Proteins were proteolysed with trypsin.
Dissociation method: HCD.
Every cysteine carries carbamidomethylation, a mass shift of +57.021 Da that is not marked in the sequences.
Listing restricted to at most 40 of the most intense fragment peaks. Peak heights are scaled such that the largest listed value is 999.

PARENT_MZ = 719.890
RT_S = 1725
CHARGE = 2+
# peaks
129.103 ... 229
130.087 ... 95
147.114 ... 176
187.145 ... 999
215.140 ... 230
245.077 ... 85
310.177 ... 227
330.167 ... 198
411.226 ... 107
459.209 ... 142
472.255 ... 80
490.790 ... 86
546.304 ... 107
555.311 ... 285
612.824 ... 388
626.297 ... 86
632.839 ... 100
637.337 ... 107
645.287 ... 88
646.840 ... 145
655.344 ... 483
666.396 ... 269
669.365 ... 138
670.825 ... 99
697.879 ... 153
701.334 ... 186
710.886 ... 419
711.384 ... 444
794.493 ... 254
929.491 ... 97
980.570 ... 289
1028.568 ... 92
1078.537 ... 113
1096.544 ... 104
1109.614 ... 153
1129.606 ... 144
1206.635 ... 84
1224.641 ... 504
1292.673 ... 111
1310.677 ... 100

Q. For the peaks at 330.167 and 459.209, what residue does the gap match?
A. The separation is 129.042, consistent with glutamate (E) at residue mass 129.043.

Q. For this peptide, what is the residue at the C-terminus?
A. Lysine, K.

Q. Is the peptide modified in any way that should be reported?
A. None to report.

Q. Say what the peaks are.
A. y1 (147.114), y2 (310.177), y3 (411.226), y5 (666.396), y6 (794.493), y7 (980.570), y7^2+ (490.790), y8 (1109.614), y8^2+ (555.311), y9 (1224.641), y9^2+ (612.824), y10^2+ (669.365), b2 (215.140), b3 (330.167), b4 (459.209), b5 (645.287), b7 (929.491), b9 (1129.606), b10 (1292.673), b10^2+ (646.840), y1-18 (129.103), y1-17 (130.087), y8-18^2+ (546.304), y9-18 (1206.635), a2 (187.145), prec-18^2+ (710.886), prec-17^2+ (711.384), internal DE (245.077)

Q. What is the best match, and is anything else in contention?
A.
#1 TLDEWKRVTYK (prob. 99%)

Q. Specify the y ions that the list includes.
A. y1, y2, y3, y5, y6, y7, y8, y9 and y10.